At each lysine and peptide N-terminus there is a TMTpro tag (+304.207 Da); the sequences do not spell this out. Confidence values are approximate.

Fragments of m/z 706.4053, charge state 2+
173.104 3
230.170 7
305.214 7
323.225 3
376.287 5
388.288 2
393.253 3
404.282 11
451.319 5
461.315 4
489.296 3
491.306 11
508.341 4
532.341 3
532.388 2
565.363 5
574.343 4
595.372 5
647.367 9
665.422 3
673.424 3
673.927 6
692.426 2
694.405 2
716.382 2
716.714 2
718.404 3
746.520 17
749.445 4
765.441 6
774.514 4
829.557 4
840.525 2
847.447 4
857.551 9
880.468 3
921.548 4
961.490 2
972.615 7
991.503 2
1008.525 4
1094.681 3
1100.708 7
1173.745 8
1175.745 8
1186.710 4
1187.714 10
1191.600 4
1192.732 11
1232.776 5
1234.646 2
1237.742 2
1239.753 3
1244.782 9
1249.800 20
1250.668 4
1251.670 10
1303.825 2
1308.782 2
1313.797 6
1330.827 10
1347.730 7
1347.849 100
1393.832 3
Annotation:
y_1: 451.319
y_2: 565.363
y_3: 694.405
y_4: 765.441
y_5: 880.468
y_6: 1008.525
b_1: 404.282
b_2: 532.341
b_3: 647.367
b_4: 718.404
b_5: 847.447
b_6: 961.490
y_6-NH3: 991.503
a_1: 376.287
tag ion: 305.214
Best match: VQDAENK (0.90)
Chemical formula: C48[13C]14H104N12[15N]4O20; Calculated mass: 1410.7964 Da; Mass error: -0.2 ppm; Bond coverage: 6 of 6; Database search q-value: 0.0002; Source protein: ERO1-like protein alpha (Ero1a, Q8R180); Protein positions: 331-337; Species: Mus musculus; Order not fixed by the main ion series: none

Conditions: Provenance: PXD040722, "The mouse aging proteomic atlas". The material is from Mus musculus. The sample: strain: C57BL/6J; genotype: wild type; mixed in run: ages 6, 15, 24 and 30 months. The proteins were cleaved with trypsin. These spectra were measured on Orbitrap Fusion Lumos.